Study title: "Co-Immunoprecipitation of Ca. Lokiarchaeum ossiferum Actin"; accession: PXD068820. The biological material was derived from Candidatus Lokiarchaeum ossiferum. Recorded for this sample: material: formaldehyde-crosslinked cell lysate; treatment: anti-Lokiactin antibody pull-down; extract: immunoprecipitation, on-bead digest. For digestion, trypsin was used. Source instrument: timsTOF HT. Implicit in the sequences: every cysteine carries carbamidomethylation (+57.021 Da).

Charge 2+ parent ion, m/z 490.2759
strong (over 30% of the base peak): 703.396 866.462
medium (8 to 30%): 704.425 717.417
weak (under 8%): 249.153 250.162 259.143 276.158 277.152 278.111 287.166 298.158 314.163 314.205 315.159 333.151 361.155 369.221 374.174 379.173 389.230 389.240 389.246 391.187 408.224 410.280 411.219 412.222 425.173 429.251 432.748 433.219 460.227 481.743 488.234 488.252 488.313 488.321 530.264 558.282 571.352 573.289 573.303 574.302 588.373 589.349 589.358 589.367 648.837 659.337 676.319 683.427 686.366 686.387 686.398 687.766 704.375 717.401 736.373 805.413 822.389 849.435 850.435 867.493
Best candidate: IYNTVIEK
Chance of being right: 99%
Could also be: none found
Modifications: none; Formula: C45H74N10O14; Theoretical neutral mass: 978.5386 Da; Intensity explained: 54%; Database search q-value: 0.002; Stretches of unproven order: E7-K8
Identified fragments:
y2 276.158
y3 389.240
y4 488.313
y5 589.358
y6 703.396
y7 866.462
b2 277.152
y5-H2O 571.352
y6-NH3 686.366
y7-NH3 849.435
b2-H2O 259.143
b3-NH3 374.174
b5-H2O 573.303
b6-H2O 686.387
internal TVI 314.205